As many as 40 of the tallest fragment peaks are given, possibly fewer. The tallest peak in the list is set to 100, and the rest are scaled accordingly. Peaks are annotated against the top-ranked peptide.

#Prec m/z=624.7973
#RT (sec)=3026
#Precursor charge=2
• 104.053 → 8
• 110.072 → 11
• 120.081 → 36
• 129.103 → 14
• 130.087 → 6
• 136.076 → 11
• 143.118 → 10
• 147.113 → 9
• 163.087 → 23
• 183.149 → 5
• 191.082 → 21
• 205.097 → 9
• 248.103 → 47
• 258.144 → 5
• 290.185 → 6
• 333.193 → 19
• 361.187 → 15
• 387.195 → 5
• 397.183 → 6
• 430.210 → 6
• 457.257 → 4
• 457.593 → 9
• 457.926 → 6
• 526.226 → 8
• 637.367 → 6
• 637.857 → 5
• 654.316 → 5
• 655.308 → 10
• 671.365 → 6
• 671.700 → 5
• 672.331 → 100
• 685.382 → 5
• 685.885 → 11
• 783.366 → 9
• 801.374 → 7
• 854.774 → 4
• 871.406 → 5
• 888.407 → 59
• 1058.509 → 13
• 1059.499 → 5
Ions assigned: immonium F 120.081, y1-H2O 129.103, y1-NH3 130.087, y1 147.113, a1 163.087, b1 191.082, b2 248.103, y2-H2O 258.144, a3 333.193, b3 361.187, internal PGNQ 397.183, b4-H2O 430.210, internal PGNQE 526.226, y6-H2O 654.316, y6-NH3 655.308, y6 672.331, y7-H2O 783.366, y7 801.374, y8 888.407, y10 1058.509
Plausible peptides:
1) [Carbamyl]-FGISEPGNQEK (99%)
Monoisotopic mass: 1247.5782 Da | Precursor mass error: +1.5 ppm | Measured neutral mass: 1247.580 Da | Residues the ladder does not order: P6-E10

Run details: Origin (species): Homo sapiens. The sample: strain: U2OS; treatment: hydroxyurea; time: 24 h; extract: His10-SUMO-2 conjugate purification (denaturing). For digestion, trypsin was used. The method of fragmentation was HCD.